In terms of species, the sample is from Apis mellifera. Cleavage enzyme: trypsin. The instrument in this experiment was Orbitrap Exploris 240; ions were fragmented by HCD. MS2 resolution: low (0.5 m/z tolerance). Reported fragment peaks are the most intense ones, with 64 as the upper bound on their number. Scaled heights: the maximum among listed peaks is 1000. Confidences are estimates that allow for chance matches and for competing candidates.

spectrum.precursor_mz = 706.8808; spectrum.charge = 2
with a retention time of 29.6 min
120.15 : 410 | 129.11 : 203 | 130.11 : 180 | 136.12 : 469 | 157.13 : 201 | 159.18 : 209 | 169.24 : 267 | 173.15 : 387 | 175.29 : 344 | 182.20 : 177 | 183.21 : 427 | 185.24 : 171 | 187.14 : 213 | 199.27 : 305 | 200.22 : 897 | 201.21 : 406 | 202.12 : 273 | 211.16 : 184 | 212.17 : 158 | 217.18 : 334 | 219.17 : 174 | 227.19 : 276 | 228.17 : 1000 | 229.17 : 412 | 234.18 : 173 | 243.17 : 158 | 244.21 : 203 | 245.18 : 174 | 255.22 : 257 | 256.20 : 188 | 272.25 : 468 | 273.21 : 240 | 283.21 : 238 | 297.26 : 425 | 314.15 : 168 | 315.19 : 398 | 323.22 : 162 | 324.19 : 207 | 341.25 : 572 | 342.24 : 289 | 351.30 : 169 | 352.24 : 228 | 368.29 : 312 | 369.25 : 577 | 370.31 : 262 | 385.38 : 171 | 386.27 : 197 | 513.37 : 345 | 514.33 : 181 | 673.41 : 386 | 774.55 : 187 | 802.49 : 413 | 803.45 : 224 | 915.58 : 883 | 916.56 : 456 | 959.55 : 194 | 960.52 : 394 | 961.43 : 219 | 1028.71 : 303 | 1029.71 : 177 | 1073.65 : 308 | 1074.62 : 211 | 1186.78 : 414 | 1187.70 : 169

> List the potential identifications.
{"NLLIYNSPEPPR": 0.99}

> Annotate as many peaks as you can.
228.17 b2
200.22 a2
915.58 b8
369.25 y3
341.25 b3
136.12 imm. Y
272.25 y2
916.56 b8 13C
175.29 y1
255.22 y2-NH3
352.24 y3-NH3
324.19 b3-NH3
157.13 y1-H2O
959.55 y8
211.16 b2-NH3
351.30 y3-H2O
323.22 b3-H2O

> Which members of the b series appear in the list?
b2, b3 and b8.